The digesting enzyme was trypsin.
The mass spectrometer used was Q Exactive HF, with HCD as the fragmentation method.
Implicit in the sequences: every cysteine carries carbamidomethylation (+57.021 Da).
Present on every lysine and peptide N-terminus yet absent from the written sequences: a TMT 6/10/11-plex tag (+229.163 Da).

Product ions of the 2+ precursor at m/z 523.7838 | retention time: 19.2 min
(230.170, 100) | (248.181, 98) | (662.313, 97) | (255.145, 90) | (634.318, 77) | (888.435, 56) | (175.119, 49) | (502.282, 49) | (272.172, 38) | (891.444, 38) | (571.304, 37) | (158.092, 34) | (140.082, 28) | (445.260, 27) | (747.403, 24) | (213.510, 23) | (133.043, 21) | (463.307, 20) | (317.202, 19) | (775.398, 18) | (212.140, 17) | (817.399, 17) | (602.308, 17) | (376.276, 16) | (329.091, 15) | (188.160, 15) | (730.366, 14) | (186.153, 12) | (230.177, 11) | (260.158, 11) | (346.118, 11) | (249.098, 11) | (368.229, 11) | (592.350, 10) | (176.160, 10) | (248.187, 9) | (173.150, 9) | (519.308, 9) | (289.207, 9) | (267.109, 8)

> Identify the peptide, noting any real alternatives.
{"SQGCLPR": "high"}

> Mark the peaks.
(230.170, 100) intact tag | (248.181, 98) unknown | (662.313, 97) b4 | (255.145, 90) y2-NH3 | (634.318, 77) a4 | (888.435, 56) unknown | (175.119, 49) y1 | (502.282, 49) b3 | (272.172, 38) y2 | (891.444, 38) unknown | (571.304, 37) unknown | (158.092, 34) y1-NH3 | (140.082, 28) unknown | (445.260, 27) b2 | (747.403, 24) a5 | (213.510, 23) unknown | (133.043, 21) C(cam) immonium | (463.307, 20) unknown | (317.202, 19) b1 | (775.398, 18) b5 | (212.140, 17) unknown | (817.399, 17) unknown | (602.308, 17) y5 | (376.276, 16) unknown | (329.091, 15) unknown | (188.160, 15) unknown | (730.366, 14) y6 | (186.153, 12) unknown | (230.177, 11) unknown | (260.158, 11) unknown | (346.118, 11) int(QGC) | (249.098, 11) unknown | (368.229, 11) y3-NH3 | (592.350, 10) unknown | (176.160, 10) unknown | (248.187, 9) unknown | (173.150, 9) unknown | (519.308, 9) unknown | (289.207, 9) a1 | (267.109, 8) unknown

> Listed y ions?
y1, y2, y5 and y6.

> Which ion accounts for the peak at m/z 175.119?
m/z 175.119 is identified as y1, representing the last residue (R), charge 1+.

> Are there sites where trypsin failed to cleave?
It has none.